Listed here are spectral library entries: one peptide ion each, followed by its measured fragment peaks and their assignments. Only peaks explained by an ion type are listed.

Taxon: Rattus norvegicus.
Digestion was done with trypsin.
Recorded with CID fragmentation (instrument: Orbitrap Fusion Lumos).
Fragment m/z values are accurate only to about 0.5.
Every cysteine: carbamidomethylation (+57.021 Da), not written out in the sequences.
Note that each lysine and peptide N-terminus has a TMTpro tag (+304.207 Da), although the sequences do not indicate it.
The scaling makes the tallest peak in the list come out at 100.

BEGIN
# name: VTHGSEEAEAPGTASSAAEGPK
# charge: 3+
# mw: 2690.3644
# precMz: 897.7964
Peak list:
451.3|18.4 "y1+"
452.3|3.3 "y1+ M+1"
522.9|15.3 "b7++"
548.5|61.0 "y2+"
549.4|9.2 "y2+ M+1"
558.5|15.3 "b8++"
605.4|86.5 "y3+"
606.4|13.7 "y3+ M+1"
623.0|34.2 "b9++"
642.5|3.1 "b3+"
658.5|100.0 "b10++"
689.1|76.5 "y12++"
699.5|4.4 "b4+"
716.4|9.3 "y4-H2O+"
724.5|11.5 "y13++"
734.5|35.3 "y4+"
777.1|11.6 "b13-H2O++"
786.2|15.1 "b13++"
789.1|3.4 "y14++"
805.5|40.6 "y5+"
806.5|14.0 "y5+ M+1"
812.6|22.4 "b14-H2O++"
821.6|24.0 "b14++"
865.1|21.8 "b15++"
876.5|18.0 "y6+"
877.5|7.0 "y6+ M+1"
908.5|3.3 "b16++"
935.2|37.4 "b17-H2O++"
944.1|27.3 "b17++"
963.6|13.4 "y7+"
964.5|6.0 "y7+ M+1"
979.7|64.8 "b18++"
1044.0|81.0 "b19++"
1050.6|24.9 "y8+"
1051.6|9.0 "y8+ M+1"
1072.8|88.2 "b20++"
1115.6|5.6 "b8+"
1121.7|11.4 "y9+"
1122.7|5.7 "y9+ M+1"
1222.6|3.3 "y10+"
1244.6|23.6 "b9+"
1245.6|7.0 "b9+ M+1"
1315.7|73.5 "b10+"
1316.6|32.4 "b10+ M+1"
1376.8|46.1 "y12+"
1377.8|16.4 "y12+ M+1"
END
ID confidence: almost certain, 99%

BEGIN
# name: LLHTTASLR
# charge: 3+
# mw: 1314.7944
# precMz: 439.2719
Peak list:
393.2|2.1 "y7++"
433.5|100.0 "precursor-H2O+++"
446.3|2.1 "y4+"
531.4|10.7 "b2+"
532.4|2.6 "b2+ M+1"
547.3|7.0 "y5+"
548.3|1.7 "y5+ M+1"
648.4|9.2 "y6+"
649.4|2.3 "y6+ M+1"
END
ID confidence: almost certain, 98%